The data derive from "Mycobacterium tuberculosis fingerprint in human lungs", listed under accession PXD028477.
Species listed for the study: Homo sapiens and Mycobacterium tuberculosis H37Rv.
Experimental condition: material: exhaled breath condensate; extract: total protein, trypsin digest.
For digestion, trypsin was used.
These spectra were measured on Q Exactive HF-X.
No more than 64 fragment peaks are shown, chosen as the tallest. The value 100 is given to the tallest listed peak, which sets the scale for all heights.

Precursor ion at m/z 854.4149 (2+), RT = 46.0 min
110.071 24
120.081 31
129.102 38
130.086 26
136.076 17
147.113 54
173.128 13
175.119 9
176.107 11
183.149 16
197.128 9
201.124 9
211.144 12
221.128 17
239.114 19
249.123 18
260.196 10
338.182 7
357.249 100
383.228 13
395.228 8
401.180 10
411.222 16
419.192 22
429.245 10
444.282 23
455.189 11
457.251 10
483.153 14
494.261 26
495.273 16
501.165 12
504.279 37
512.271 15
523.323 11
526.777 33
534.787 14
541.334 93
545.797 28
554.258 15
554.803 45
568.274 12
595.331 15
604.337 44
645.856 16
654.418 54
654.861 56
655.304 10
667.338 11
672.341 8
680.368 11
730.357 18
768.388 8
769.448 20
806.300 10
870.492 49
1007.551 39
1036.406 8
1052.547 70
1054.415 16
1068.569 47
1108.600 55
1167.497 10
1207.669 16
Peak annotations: 110.071: imm(H); 120.081: imm(F); 129.102: y1-18; 130.086: y1-17; 147.113: y1; 173.128: TV-28 internal; 183.149: LP-28 internal; 201.124: TV internal; 211.144: LP internal; 221.128: a2; 239.114: TH internal; 249.123: b2; 260.196: y2; 338.182: VTH internal; 357.249: y3; 395.228: LPSP internal; 444.282: y4; 455.189: THTD internal; 483.153: b4-18; 495.273: y9-18^2; 501.165: b4; 504.279: y9^2; 523.323: y5-18; 541.334: y5; 545.797: y10-18^2; 554.803: y10^2; 595.331: y11-18^2; 604.337: y11^2; 645.856: y12-18^2; 654.418: y6; 654.861: y12^2; 730.357: y13^2; 769.448: y7; 870.492: y8; 1007.551: y9; 1036.406: b9-18; 1054.415: b9; 1108.600: y10; 1167.497: b10; 1207.669: y11
Candidate peptides:
1. FTC[Trioxidation]TVTHTDLPSPLK, probability 90%
Formula: C74H118N18O26S | Monoisotopic mass: 1706.8185 Da | Mass error: -1.9 ppm | Intensity explained: 73% | Backbone bonds with an ion: 13 of 14 | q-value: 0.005 | Measured neutral mass: 1706.815 Da | Stretches of unproven order: F1-T2